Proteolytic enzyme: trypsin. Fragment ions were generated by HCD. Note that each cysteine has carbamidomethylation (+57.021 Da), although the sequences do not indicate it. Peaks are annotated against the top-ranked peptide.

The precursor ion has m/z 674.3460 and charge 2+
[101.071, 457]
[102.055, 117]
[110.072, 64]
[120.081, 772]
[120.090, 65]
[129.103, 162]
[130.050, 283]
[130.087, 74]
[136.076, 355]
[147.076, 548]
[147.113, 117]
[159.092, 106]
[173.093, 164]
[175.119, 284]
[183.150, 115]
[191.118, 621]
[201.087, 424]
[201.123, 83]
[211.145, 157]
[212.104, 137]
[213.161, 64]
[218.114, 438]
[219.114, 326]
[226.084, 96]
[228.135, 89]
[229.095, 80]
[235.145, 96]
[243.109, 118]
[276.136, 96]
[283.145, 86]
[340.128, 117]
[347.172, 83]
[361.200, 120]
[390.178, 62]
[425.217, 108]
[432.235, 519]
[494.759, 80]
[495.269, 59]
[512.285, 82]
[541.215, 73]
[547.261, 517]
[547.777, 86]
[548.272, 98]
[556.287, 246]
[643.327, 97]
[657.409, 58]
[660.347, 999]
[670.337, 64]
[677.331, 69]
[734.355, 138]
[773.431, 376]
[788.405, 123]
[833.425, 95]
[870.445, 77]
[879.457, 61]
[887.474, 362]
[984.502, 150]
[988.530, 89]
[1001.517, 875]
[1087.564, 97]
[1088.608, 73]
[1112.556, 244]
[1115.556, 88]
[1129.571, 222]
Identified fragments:
mz,ion
660.347,y5
1001.517,y8
120.081,imm(F)
191.118,a2
432.235,y3
547.261,y4
101.071,imm(Q)
773.431,y6
887.474,y7
219.114,b2
175.119,y1
556.287,y9-H2O 2+
1112.556,y9-NH3
1129.571,y9
361.200,y2
243.109,int QN
159.092,imm(W)
643.327,y5-NH3
276.136,int FQ
228.135,int NI
347.172,b3
229.095,int NN
870.445,y7-NH3
670.337,b6-H2O
390.178,int FQN
Peptide: AFQNNIIDAWR
Confidence: secure
Mods: none; Monoisotopic mass: 1346.6731 Da; Precursor error: +3.2 ppm; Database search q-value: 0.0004; Measured neutral mass: 1346.677 Da; Order taken from the database: A1-F2